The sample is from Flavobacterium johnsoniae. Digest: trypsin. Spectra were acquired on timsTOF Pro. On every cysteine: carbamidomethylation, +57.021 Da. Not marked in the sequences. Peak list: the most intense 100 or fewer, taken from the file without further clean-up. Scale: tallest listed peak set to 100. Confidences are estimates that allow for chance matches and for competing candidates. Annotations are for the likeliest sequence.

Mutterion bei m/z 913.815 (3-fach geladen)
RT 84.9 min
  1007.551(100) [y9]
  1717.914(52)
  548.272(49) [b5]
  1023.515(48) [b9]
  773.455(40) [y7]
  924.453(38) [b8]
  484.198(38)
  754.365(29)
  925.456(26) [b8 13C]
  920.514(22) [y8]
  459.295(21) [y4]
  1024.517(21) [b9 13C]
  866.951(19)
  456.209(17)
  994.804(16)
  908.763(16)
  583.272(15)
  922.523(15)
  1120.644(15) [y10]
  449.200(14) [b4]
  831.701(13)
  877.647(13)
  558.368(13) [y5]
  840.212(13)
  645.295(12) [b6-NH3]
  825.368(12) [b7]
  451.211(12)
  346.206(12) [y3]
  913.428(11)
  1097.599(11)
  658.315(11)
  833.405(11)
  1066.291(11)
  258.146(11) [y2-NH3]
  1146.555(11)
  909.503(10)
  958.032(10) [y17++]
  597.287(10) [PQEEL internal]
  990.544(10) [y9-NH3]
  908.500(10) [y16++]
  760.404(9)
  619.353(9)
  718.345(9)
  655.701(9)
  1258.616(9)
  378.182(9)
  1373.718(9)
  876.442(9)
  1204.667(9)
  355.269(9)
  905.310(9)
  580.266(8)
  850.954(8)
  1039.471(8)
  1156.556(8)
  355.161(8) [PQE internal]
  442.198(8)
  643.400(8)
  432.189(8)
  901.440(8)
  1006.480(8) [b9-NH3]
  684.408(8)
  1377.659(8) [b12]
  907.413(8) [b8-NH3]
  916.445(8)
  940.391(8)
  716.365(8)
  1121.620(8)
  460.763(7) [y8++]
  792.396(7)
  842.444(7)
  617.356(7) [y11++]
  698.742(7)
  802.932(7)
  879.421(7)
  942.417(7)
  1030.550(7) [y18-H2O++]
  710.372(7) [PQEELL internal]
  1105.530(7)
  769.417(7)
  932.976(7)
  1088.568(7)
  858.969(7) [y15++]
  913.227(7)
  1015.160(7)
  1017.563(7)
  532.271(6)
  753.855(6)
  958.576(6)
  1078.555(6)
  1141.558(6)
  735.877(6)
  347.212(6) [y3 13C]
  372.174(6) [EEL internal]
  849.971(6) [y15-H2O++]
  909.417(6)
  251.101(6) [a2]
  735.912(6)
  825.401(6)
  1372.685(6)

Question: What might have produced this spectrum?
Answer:
- DYGLVNYVVPQEELLSFTNVIAQK - confident

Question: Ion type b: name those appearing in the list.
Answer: b4, b5, b7, b8, b9 and b12.

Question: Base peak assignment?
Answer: The signal at m/z 1007.551 corresponds to y9, namely the last 9 residues (SFTNVIAQK), charge 1+.

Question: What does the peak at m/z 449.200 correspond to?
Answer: You are looking at b4 at m/z 449.200, which corresponds to the first 4 residues (DYGL), charge 1+.